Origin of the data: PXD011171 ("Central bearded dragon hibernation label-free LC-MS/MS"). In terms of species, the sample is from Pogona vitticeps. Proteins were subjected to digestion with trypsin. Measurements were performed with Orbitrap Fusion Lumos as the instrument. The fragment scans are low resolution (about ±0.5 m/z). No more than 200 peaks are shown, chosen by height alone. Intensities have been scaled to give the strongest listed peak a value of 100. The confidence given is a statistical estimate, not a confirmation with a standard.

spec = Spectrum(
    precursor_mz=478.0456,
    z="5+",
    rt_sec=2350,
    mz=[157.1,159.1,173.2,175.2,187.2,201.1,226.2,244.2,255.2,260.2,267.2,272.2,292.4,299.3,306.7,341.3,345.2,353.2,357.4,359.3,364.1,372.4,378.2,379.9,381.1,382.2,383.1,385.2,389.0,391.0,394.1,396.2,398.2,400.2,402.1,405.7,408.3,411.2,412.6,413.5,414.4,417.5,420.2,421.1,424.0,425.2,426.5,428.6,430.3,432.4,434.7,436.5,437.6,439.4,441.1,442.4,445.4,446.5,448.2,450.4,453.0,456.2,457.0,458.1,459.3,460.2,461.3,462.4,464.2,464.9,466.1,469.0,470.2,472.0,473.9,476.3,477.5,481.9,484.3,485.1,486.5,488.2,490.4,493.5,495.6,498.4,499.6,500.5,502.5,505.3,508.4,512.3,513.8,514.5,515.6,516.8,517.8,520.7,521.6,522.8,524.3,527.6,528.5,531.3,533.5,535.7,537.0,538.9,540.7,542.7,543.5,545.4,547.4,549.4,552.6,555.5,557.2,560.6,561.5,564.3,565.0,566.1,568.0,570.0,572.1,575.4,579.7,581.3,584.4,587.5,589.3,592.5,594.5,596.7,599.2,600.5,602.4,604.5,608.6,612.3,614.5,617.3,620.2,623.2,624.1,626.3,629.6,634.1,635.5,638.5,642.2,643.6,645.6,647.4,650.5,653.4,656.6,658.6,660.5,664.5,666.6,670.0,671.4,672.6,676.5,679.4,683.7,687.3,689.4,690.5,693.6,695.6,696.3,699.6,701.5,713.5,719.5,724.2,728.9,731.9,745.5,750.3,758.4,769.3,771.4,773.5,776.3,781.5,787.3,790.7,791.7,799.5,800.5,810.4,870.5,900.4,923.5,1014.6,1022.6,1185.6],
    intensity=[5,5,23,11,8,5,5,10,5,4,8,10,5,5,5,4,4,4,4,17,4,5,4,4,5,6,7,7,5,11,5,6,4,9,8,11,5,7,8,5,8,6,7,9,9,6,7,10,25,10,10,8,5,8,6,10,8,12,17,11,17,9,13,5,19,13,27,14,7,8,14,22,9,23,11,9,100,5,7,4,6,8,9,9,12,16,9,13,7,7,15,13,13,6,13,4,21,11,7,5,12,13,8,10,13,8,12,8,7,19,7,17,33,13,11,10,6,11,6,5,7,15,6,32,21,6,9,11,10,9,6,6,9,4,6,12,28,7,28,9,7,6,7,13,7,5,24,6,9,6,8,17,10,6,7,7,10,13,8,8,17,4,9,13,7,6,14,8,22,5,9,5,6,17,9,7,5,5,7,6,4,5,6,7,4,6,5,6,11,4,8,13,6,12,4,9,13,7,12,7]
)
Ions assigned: [(175.2, "y1"), (272.2, "y2"), (359.3, "y3"), (430.3, "y4"), (545.4, "y5"), (602.4, "y6"), (689.4, "y7"), (810.4, "b8"), (405.7, "b8^2"), (923.5, "b9"), (1022.6, "b10"), (1185.6, "b11"), (1014.6, "b20^2"), (690.5, "y7 13C")]
Candidates, best first:
  AKTDHGAEIVYKSPTVSGDASPR (near certain)
Modifications: none
Formula: C102H164N30O36
Calculated monoisotopic mass: 2385.1925 Da
Precursor error: -0.3 ppm
Share of listed intensity explained: 10%
Backbone bonds with an ion: 11 of 22
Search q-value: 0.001
Protein: Microtubule-associated protein (LOC110082048, A0ABM5GRP7)
Protein positions: 576-598
Species: Pogona vitticeps
Neutral mass: 2385.192 Da
Residues whose order the peaks leave open: A1-E8, K12-V16